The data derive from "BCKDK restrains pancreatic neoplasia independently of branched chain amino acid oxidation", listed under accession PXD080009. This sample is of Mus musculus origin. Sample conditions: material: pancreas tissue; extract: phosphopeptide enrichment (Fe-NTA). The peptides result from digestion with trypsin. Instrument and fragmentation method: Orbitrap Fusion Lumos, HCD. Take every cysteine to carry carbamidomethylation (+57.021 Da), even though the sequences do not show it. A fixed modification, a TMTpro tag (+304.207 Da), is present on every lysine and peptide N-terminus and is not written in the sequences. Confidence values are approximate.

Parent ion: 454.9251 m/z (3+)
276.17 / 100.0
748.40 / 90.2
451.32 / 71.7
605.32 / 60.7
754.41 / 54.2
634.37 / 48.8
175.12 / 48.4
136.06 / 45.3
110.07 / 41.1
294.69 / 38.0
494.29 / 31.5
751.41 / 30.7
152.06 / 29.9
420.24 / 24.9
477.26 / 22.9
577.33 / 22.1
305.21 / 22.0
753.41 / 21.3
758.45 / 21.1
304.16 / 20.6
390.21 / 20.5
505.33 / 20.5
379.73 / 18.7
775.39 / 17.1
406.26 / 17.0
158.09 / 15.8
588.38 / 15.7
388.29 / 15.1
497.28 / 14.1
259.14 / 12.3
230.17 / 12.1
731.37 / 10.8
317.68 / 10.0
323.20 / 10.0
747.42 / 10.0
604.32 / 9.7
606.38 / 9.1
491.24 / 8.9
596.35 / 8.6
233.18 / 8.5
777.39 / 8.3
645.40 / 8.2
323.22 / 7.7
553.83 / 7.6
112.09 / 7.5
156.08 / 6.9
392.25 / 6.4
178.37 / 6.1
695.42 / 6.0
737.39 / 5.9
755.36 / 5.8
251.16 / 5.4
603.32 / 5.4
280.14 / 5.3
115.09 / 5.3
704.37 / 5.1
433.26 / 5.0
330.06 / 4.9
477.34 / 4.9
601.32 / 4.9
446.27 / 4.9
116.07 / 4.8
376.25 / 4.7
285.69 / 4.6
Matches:
1. DGQP[+15.9949]GHK [high, 90%]
Modified residues: oxidation on P4; Calculated mass: 1361.7549 Da; Matched intensity: 32%; Cleavages seen: 6 of 6; From protein: Collagen alpha-2(I) chain (Col1a2, Q01149); Protein's organism: Mus musculus; Order taken from the database: none
Ions assigned: imm. H (110.07), y2 2+ (294.69), whole tag (305.21), y3 2+ (323.20), y4 2+ (379.73), a1 (392.25), b1 (420.24), y1 (451.32), b2 (477.26), a3 (577.33), y2 (588.38), b3 (605.32), y3 (645.40), y4 (758.45), b5 (775.39)